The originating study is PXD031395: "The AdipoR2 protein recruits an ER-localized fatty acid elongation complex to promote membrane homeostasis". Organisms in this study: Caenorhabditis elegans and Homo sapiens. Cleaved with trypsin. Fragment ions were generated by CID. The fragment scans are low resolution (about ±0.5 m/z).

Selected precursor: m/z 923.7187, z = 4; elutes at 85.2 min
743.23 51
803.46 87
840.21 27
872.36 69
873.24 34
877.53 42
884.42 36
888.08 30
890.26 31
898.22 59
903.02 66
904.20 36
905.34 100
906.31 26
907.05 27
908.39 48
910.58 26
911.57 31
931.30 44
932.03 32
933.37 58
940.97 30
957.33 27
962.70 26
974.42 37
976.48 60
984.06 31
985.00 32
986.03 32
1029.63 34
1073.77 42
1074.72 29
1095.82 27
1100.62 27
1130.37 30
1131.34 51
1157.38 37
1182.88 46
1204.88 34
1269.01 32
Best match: LNKPFLFDTKPLIVQYEVNFQN[+0.9840]GIEC[+45.9877]GGAYVK
Posterior probability: 65%
Alternatives: LNKPFLFDTKPLIVQYEVN[+0.9840]FQNGIEC[+45.9877]GGAYVK 5%
The site of the modification is ambiguous.
Neutral mass: 3690.846 Da
Peak identities (best match):
743.23 51 y7
803.46 87 unassigned
840.21 27 unassigned
872.36 69 y8
873.24 34 y8 isotope
877.53 42 unassigned
884.42 36 unassigned
888.08 30 y16 2+
890.26 31 unassigned
898.22 59 unassigned
903.02 66 unassigned
904.20 36 unassigned
905.34 100 unassigned
906.31 26 unassigned
907.05 27 unassigned
908.39 48 unassigned
910.58 26 unassigned
911.57 31 unassigned
931.30 44 unassigned
932.03 32 unassigned
933.37 58 unassigned
940.97 30 b24 3+
957.33 27 b8-H2O
962.70 26 unassigned
974.42 37 unassigned
976.48 60 unassigned
984.06 31 unassigned
985.00 32 unassigned
986.03 32 unassigned
1029.63 34 unassigned
1073.77 42 b18 2+
1074.72 29 unassigned
1095.82 27 unassigned
1100.62 27 unassigned
1130.37 30 unassigned
1131.34 51 unassigned
1157.38 37 y11
1182.88 46 unassigned
1204.88 34 unassigned
1269.01 32 unassigned